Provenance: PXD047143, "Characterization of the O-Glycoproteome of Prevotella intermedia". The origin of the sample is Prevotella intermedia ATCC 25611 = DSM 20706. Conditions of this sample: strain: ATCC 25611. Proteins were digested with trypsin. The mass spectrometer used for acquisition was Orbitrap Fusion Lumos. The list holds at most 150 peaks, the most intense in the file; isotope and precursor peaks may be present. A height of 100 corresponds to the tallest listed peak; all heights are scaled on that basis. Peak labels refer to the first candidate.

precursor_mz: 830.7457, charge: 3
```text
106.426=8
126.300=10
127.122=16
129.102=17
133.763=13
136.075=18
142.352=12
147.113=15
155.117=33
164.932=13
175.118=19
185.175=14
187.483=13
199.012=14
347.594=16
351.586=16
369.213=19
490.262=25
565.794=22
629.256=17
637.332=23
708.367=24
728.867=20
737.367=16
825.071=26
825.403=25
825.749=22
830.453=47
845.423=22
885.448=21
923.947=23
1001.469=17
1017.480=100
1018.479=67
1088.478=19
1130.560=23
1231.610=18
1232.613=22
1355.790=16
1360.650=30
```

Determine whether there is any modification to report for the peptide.
Yes (an acetaldehyde adduct on the N-terminus).

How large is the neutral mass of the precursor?
That works out to 2489.215 Da: (m/z − 1.00728) × 3.

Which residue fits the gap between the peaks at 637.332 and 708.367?
Here the gap is 71.035, a match for alanine (A) with its residue mass of 71.037.

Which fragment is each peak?
  155.117 b1
  825.071 precursor-NH3+++
  490.262 y4
  825.403 precursor-NH3+++ isotope
  708.367 y6
  1130.560 y10
  637.332 y5
  923.947 y17++
  845.423 y7
  1232.613 y11 isotope
  565.794 b10++
  885.448 b8-H2O
  728.867 b13-NH3++
  369.213 b3
  1231.610 y11
  129.102 y1-H2O
  737.367 y13++
  127.122 a1
  147.113 y1

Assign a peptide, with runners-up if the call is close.
(+26.02)-KVDFQGTTNLETIGDHAFQNTK [90%]

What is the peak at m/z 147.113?
The ion y1 gives the peak at m/z 147.113; it corresponds to the last residue (K), charge 1+.

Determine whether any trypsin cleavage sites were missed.
1 (after K1).